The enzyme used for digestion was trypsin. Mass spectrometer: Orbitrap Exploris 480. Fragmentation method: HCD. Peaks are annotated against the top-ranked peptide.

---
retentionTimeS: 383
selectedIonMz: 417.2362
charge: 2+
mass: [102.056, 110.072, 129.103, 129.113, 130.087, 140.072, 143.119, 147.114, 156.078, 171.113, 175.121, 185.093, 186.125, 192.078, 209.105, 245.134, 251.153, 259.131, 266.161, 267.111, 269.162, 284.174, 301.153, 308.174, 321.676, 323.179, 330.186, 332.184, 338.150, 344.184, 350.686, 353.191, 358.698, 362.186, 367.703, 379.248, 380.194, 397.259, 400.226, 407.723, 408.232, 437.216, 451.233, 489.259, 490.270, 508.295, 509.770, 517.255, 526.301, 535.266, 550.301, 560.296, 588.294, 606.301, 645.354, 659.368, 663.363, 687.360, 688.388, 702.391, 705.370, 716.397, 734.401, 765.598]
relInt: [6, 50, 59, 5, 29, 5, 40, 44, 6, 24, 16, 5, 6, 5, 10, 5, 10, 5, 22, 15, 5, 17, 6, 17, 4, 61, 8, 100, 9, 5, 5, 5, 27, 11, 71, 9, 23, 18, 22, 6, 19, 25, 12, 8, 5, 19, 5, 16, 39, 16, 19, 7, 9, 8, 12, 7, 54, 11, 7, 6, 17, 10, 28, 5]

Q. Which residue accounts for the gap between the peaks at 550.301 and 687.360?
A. The spacing comes out at 137.059. That corresponds to histidine (H), residue mass 137.059.

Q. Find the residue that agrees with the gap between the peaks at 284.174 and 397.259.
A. Difference 113.085, in line with leucine or isoleucine (L/I) (residue mass 113.084).

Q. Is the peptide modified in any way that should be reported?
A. No modifications to list.

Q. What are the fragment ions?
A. 102.056 -> imm(E); 110.072 -> imm(H); 129.103 -> y1-H2O; 130.087 -> y1-NH3; 143.119 -> a2; 147.114 -> y1; 171.113 -> b2; 209.105 -> internal-AH; 251.153 -> internal-LH; 266.161 -> y2-H2O; 267.111 -> internal-HE; 284.174 -> y2; 308.174 -> b3; 323.179 -> y5-H2O++; 332.184 -> y5++; 338.150 -> internal-AHE; 344.184 -> b6++; 358.698 -> y6-H2O++; 362.186 -> internal-HEL-H2O; 367.703 -> y6++; 379.248 -> y3-H2O; 380.194 -> internal-HEL; 397.259 -> y3; 408.232 -> parent-H2O++; 437.216 -> b4; 451.233 -> internal-AHEL; 508.295 -> y4-H2O; 517.255 -> internal-HELH; 526.301 -> y4; 550.301 -> b5; 645.354 -> y5-H2O; 659.368 -> a6; 663.363 -> y5; 687.360 -> b6; 734.401 -> y6

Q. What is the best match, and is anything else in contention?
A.
- VAHELHK, probability 99%